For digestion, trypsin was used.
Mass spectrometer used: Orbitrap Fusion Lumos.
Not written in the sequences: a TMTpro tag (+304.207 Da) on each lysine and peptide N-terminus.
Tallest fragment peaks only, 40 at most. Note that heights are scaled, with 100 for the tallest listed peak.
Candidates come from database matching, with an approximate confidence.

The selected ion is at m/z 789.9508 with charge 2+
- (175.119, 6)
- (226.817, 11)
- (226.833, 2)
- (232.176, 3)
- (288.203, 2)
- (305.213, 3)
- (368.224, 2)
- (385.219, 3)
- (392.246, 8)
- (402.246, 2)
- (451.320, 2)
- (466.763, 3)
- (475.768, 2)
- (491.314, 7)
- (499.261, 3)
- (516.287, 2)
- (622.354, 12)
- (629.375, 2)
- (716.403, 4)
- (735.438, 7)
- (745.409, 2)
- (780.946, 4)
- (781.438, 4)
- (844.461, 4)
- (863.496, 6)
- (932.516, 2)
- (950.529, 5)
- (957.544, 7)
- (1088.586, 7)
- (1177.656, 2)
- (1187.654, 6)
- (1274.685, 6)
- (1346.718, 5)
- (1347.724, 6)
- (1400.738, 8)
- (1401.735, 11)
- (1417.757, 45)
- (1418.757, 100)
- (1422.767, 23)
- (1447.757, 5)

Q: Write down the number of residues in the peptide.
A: Number of residues: 11.

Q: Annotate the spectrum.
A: 175.12 = y1 +R; 288.20 = y2 +I; 402.25 = y3 +N; 516.29 = y4 +N; 629.38 = y5 +L; 716.40 = y6 +S; 844.46 = y7 +Q; 957.54 = y8 +L; 1088.59 = y9 +M; 1187.65 = y10 +V; 392.25 = b1 +S; 491.31 = b2 +V; 622.35 = b3 +M; 735.44 = b4 +L; 863.50 = b5 +Q; 950.53 = b6 +S; 1177.66 = b8 +LN; 385.22 = y3-NH3; 499.26 = y4-NH3; 932.52 = b6-H2O; 780.95 = prec-H2O++; 781.44 = prec-NH3++; 305.21 = intact tag

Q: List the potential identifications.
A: SVMLQSLNNIR
Probability correct: 99%